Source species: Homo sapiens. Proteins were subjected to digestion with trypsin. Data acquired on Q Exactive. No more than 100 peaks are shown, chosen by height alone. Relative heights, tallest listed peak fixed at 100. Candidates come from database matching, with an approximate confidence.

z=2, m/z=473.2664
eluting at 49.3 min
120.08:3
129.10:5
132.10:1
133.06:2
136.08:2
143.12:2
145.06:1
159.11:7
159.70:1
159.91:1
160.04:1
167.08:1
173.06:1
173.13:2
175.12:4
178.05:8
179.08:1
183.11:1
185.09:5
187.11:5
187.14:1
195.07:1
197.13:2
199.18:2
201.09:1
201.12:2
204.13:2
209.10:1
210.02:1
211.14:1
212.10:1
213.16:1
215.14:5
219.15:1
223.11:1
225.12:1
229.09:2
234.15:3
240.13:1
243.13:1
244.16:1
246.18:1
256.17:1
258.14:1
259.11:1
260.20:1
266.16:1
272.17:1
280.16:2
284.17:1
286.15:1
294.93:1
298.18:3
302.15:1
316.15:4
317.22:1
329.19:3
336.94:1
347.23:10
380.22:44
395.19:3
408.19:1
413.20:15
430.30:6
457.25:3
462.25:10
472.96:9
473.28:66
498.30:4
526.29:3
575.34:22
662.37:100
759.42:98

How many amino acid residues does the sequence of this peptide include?
A total of 9 residues.

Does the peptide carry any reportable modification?
No, there is none to report.

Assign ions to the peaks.
234.15 is y2 +SK; 347.23 is y3 +L; 462.25 is y4 +D; 575.34 is y5 +L; 662.37 is y6 +S; 759.42 is y7 +P; 380.22 is y7(2+); 187.11 is b2 +VS; 129.10 is y1-H2O; 159.11 is a2; 256.17 is a3; 167.08 is int. SP-H2O; 173.13 is int. SL-CO; 183.11 is int. SL-H2O; 185.09 is int. SP; 201.12 is int. SL; 280.16 is int. PSL-H2O; 298.18 is int. PSL; 316.15 is int. SLD; 413.20 is int. PSLD; 526.29 is int. PSLDL

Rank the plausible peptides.
VSPSLDLSK
P(correct): 99%

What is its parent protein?
Filamin-A (FLNA, P21333), residues 965 to 973.

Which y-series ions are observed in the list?
y2, y3, y4, y5, y6 and y7.

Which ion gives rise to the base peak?
m/z 662.37: y6, the last 6 residues (SLDLSK), charge 1+.

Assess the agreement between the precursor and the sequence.
Calc. m/z 473.2662, error +0.4 ppm.